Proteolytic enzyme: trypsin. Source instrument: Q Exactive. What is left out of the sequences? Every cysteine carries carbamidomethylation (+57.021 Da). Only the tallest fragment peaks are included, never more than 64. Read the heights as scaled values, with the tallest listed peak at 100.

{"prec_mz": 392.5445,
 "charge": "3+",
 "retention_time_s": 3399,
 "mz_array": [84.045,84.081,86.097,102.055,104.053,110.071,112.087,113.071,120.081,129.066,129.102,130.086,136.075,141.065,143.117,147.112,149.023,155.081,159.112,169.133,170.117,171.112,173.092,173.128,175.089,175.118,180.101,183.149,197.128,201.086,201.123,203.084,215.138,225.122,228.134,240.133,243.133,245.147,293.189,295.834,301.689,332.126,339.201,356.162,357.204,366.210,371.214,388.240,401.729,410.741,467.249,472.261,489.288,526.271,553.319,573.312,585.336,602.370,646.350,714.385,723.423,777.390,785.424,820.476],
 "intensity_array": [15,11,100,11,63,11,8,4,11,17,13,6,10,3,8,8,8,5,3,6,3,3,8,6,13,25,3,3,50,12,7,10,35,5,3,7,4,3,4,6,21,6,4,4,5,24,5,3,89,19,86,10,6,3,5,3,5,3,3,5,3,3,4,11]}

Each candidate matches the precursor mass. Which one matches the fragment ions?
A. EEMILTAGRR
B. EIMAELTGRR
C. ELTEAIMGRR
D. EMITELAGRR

Best fit: B

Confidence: firm
Peak labels:
mz,ion
84.05,Imm-E-H2O
86.10,Imm-L/I
102.06,a1
104.05,Imm-M
112.09,Imm-R-NH3
173.09,int AE-CO
175.09,int MA-CO
175.12,y1
201.09,int AE
203.08,int MA
215.14,a2
225.12,b2-H2O
243.13,b2
245.15,y4++
301.69,y5++
332.13,int MAE
356.16,b3-H2O
357.20,y6-H2O++
366.21,y6++
371.21,y3-NH3
388.24,y3
401.73,y7++
467.25,y8++
472.26,y4-NH3
489.29,y4
602.37,y5
714.39,y6-NH3
785.42,y7-NH3